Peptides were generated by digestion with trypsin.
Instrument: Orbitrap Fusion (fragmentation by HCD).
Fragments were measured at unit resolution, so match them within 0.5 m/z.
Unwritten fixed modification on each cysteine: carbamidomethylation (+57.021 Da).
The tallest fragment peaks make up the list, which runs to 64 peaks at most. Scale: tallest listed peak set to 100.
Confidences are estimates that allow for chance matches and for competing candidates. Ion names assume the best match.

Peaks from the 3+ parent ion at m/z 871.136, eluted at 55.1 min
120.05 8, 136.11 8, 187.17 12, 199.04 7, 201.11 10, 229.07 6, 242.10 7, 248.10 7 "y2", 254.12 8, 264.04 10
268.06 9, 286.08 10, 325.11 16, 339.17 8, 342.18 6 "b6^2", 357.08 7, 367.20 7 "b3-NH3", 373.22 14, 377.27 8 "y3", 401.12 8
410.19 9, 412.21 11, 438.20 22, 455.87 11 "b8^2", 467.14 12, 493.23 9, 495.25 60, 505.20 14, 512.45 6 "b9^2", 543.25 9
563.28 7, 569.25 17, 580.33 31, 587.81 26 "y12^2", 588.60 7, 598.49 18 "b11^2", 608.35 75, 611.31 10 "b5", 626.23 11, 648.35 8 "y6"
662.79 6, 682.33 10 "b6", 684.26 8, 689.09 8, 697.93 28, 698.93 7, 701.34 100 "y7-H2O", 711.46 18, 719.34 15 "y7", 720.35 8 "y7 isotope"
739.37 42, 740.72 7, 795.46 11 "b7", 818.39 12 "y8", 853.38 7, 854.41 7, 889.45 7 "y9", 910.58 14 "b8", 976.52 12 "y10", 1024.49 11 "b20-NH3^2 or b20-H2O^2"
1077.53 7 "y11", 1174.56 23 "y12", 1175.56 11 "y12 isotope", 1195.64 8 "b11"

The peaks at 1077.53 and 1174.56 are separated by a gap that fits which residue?
Subtraction gives 97.03, which matches the residue mass of proline (P) (97.05).

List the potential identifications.
* IRNVQAIDLGDIEPTSAVATGIETK (near certain, 99%)

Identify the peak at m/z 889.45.
The m/z 889.45 peak is y9, meaning the last 9 residues (AVATGIETK), charge 1+.

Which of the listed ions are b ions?
b5, b6, b7, b8, b9 and b11.

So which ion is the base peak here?
The ion at m/z 701.34 is y7-H2O, corresponding to the last 7 residues (ATGIETK), charge 1+ after loss of water.

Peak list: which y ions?
y2, y3, y6, y7, y8, y9, y10, y11 and y12.